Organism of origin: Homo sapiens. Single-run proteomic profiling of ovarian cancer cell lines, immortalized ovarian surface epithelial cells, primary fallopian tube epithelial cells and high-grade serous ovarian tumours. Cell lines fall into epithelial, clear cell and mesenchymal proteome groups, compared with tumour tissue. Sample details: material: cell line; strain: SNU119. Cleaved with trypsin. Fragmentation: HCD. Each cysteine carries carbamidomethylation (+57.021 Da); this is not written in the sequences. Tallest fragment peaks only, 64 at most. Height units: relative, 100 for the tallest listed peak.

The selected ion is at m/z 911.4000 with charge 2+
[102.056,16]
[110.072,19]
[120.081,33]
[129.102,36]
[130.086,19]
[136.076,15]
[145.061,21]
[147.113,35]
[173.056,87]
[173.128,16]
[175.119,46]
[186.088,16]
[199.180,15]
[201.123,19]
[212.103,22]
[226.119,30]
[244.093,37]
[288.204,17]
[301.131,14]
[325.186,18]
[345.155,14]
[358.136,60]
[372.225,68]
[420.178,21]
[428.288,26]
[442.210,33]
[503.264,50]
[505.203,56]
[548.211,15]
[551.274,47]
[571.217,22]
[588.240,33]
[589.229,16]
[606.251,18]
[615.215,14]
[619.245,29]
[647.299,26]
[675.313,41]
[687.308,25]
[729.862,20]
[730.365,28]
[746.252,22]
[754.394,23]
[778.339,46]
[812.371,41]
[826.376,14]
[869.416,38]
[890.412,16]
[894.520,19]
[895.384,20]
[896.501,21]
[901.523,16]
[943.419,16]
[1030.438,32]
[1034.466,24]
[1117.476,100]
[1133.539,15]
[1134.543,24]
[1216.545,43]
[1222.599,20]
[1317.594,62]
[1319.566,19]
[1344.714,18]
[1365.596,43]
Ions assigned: y1 +K = 147.113 | y3 +PQ = 372.225 | y4 +M = 503.264 | y6 +GD = 675.313 | y7 +H = 812.371 | y8 +M = 943.419 | y9 +S = 1030.438 | y10 +S = 1117.476 | y11 +V = 1216.545 | y12 +T = 1317.594 | b1 +(+43.01)-E = 173.056 | b2 +A = 244.093 | b3 +N = 358.136 | b4 +F = 505.203 | b5 +T = 606.251 | y1-H2O = 129.102 | y1-NH3 = 130.086 | b5-H2O = 588.240 | b5-NH3 = 589.229 | b6-H2O = 687.308 | a1 = 145.061 | internal-TV-CO = 173.128 | internal-AN = 186.088 | internal-TV = 201.123 | internal-PQ = 226.119 | imm(E) = 102.056 | imm(H) = 110.072 | imm(F) = 120.081
First choice: (+43.01)-EANFTVSSMHGDMPQK - 99%
PTMs: carbamylation on the N-terminus; Formula: C75H116N22O27S2; Calculated mass: 1820.7822 Da; Error: +1.8 ppm; Share of listed intensity explained: 56%; Backbone bonds with an ion: 13 of 15; Order not shown by the fragments: G11-D12, P14-Q15